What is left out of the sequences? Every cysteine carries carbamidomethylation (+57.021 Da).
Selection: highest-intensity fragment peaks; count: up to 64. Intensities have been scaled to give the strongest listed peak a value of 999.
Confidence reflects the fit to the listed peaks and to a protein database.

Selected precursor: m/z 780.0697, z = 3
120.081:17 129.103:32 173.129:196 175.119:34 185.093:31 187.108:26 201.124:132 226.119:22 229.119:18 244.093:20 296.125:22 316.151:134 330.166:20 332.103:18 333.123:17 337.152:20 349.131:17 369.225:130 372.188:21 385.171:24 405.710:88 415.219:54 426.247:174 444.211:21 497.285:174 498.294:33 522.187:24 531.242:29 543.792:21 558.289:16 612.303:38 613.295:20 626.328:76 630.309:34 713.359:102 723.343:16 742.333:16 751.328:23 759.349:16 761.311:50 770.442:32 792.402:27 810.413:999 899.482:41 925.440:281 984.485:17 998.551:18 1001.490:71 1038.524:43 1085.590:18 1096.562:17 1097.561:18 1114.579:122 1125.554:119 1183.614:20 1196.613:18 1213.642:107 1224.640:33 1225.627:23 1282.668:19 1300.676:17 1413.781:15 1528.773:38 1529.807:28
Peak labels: 175.119 -> y1 +R | 369.225 -> y3 +PP | 426.247 -> y4 +G | 497.285 -> y5 +A | 626.328 -> y6 +E | 713.359 -> y7 +S | 810.413 -> y8 +P | 405.710 -> y8 2+ | 925.440 -> y9 +D | 1038.524 -> y10 +L | 1125.554 -> y11 +S | 201.124 -> b2 +SL | 330.166 -> b3 +E | 444.211 -> b4 +N | 531.242 -> b5 +S | 630.309 -> b6 +V | 759.349 -> b7 +E | 1001.490 -> b9 +NK | 1114.579 -> b10 +I | 1213.642 -> b11 +V | 1300.676 -> b12 +S | 792.402 -> y8-H2O | 612.303 -> b6-H2O | 742.333 -> b7-NH3 | 1096.562 -> b10-H2O | 1196.613 -> b11-NH3 | 1282.668 -> b12-H2O | 173.129 -> a2 | 185.093 -> internal PS | 187.108 -> internal SV | 226.119 -> internal AGP | 229.119 -> internal VE | 244.093 -> internal EN | 316.151 -> internal SVE | 372.188 -> internal ENK | 385.171 -> internal PSEA | 415.219 -> internal VSLD | 1097.561 -> b10-H2O iso1
Putative IDs:
1. SLENSVENKIVSLDPSEAGPPR - 99%
Precursor error: +2.6 ppm
Bond coverage: 18 of 21
Source protein: Signaling lymphocytic activation molecule (SLAMF1, Q13291)
Measured neutral mass: 2337.187 Da
Order not shown by the fragments: S1-L2, N8-K9

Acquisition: Source species: Homo sapiens. Proteins were subjected to digestion with trypsin. Frag. method: HCD.